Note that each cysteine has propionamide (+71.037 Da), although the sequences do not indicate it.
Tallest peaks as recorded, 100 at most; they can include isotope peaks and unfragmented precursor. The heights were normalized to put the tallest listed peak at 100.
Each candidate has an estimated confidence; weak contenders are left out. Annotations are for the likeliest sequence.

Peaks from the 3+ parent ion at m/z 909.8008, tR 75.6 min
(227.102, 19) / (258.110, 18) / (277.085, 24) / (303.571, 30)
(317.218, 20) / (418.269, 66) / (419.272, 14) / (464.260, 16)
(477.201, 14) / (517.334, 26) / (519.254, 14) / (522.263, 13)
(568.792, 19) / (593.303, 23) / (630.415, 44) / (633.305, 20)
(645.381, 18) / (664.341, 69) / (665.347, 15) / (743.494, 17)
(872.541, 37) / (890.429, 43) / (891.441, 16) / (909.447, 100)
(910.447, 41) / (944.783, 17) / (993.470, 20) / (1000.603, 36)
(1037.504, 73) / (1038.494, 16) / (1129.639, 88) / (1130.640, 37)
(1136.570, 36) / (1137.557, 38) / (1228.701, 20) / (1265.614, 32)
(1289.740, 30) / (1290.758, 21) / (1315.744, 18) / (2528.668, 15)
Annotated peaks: 1129.639 y10 | 1037.504 b10 | 664.341 b7 | 418.269 y4 | 630.415 y6 | 890.429 b9 | 1130.640 y10 M+1 | 872.541 y8 | 1000.603 y9 | 1136.570 b11 | 1265.614 b12 | 517.334 y5 | 277.085 internal-EM(ox) | 593.303 b6 | 317.218 y3 | 1228.701 y11 | 633.305 b12^2 | 568.792 b11^2 | 227.102 internal-PE | 258.110 internal-EQ | 1315.744 y12 | 743.494 y7 | 891.441 b9 M+1 | 464.260 b5 | 665.347 b7 M+1 | 519.254 b10^2 | 419.272 y4 M+1
Peptide call: AAIHAEAPEFVEM(ox)SVEQEILVTGIK
Chance of being right: 99%
Competing matches: none close
Modified residues: oxidation on M13 | Formula: C121H195N29O40S | Theoretical neutral mass: 2726.3837 Da | Mass error: -1.1 ppm | Bond coverage: 17 of 24 | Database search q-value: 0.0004 | Protein match: ATP synthase F(1) complex catalytic subunit beta, mitochondrial (ATP5F1B, P00829) | Neutral mass: 2726.381 Da | Residues the ladder does not order: A1-A5, P8-E9, G23-K25

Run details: The sample was obtained from Bos taurus. Recorded for this sample: strain: German Holstein; material: kidney cortex and medulla; medium: total mixed ration, 15% crude protein. Enzymatic digestion was performed using trypsin. MS instrument: Q Exactive HF.